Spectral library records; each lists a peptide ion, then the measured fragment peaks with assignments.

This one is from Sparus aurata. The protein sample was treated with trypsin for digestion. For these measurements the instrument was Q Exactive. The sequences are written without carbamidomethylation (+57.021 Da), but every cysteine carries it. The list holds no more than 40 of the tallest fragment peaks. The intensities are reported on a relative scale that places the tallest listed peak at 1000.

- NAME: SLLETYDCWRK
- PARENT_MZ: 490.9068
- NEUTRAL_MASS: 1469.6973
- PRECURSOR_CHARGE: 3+
{102.055, 57} [immonium E]
{110.564, 35}
{120.081, 67}
{128.107, 61}
{129.102, 47} [y1-H2O]
{130.086, 35} [y1-NH3]
{136.076, 193} [immonium Y]
{140.070, 70}
{147.113, 54} [y1]
{173.128, 1000} [a2]
{199.180, 65}
{201.123, 172} [b2]
{203.102, 47}
{215.139, 206} [int LE-CO]
{228.133, 37}
{237.123, 154}
{243.134, 179} [int LE]
{303.213, 46} [y2]
{325.165, 66} [y4++]
{464.211, 68} [y6++]
{489.291, 42} [y3]
{514.732, 57} [y7++]
{521.228, 88}
{547.323, 44}
{549.326, 41}
{561.242, 33}
{561.742, 39}
{570.247, 88} [y8-H2O++]
{579.254, 45} [y8++]
{579.756, 50} [y8++ 13C]
{632.294, 34} [y4-NH3]
{635.791, 40} [y9++]
{636.252, 77}
{649.321, 248} [y4]
{679.345, 36}
{764.348, 334} [y5]
{786.232, 34}
{927.411, 149} [y6]
{1011.437, 35} [y7-NH3]
{1028.464, 172} [y7]
Estimated confidence: secure, 99%

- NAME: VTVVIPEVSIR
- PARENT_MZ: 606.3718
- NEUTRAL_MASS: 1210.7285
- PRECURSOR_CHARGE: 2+
{86.097, 356} [immonium L/I]
{91.340, 51}
{92.490, 119}
{120.081, 161}
{127.997, 48}
{128.107, 62}
{136.090, 49}
{144.409, 63}
{171.149, 143} [int VV-CO]
{173.128, 135} [a2]
{183.113, 190} [b2-H2O]
{185.165, 57} [int VI-CO]
{196.558, 52}
{199.144, 117} [int VV]
{201.123, 230} [b2]
{201.621, 46}
{212.423, 48}
{213.159, 63} [int VI]
{227.101, 60} [int PE]
{255.796, 48}
{282.181, 540} [b3-H2O]
{283.046, 52}
{300.192, 306} [b3]
{312.229, 56} [int VVI]
{350.702, 85} [y6++]
{371.264, 55} [a4]
{399.259, 94} [b4]
{474.305, 80} [y4]
{518.666, 51}
{534.218, 52}
{546.355, 50}
{556.322, 49}
{590.622, 47}
{700.397, 1000} [y6]
{709.195, 57}
{813.484, 312} [y7]
{905.467, 66}
{912.546, 290} [y8]
{1011.615, 69} [y9]
{1018.551, 61}
Estimated confidence: secure, 99%

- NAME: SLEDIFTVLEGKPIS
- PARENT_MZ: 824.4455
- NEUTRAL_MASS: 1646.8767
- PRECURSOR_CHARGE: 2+
{120.081, 148} [immonium F]
{129.102, 596}
{141.298, 133}
{173.128, 1000} [a2]
{183.149, 351} [int PI-CO]
{186.123, 538} [int GK]
{201.123, 884} [b2]
{211.143, 349} [int PI]
{229.118, 158} [int DI]
{260.836, 132}
{308.052, 134}
{316.186, 520} [y3]
{330.165, 344} [b3]
{347.500, 131}
{351.320, 139}
{358.158, 150} [int LED]
{427.182, 183} [b4-H2O]
{444.281, 183} [y4]
{445.191, 529} [b4]
{447.039, 131}
{454.219, 147}
{459.224, 133}
{501.303, 221} [y5]
{630.346, 171} [y6]
{677.660, 142}
{687.326, 167}
{705.338, 183} [b6]
{743.429, 227} [y7]
{776.318, 194}
{837.841, 154}
{985.572, 143}
{1091.617, 220}
{1141.412, 165}
{1206.346, 168}
{1545.494, 161}
{1658.775, 180}
Estimated confidence: secure, 99%

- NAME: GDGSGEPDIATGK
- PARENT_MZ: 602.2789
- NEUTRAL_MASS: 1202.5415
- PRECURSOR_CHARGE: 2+
{84.045, 288} [immonium E-H2O]
{84.081, 608} [immonium K-NH3]
{86.097, 632} [immonium L/I]
{87.356, 135}
{92.490, 203}
{101.071, 197}
{102.055, 175} [immonium E]
{104.053, 292}
{110.071, 348}
{112.087, 151}
{120.081, 174}
{127.050, 178}
{129.102, 695} [y1-H2O]
{130.086, 243} [y1-NH3]
{136.076, 210}
{145.061, 301} [a2]
{147.113, 358} [y1]
{158.092, 143}
{173.055, 425} [b2]
{175.090, 259}
{175.119, 182}
{195.087, 382}
{203.085, 312}
{213.086, 214}
{230.077, 198} [b3]
{253.092, 153}
{272.087, 163}
{283.035, 148}
{287.134, 171}
{299.098, 136} [b4-H2O]
{305.182, 373} [y3]
{376.219, 242} [y4]
{467.151, 185}
{489.303, 274} [y5]
{573.333, 160}
{644.372, 229}
{701.381, 1000} [y7]
{715.407, 265}
{786.444, 179}
{887.442, 169} [y9]
Estimated confidence: secure, 99%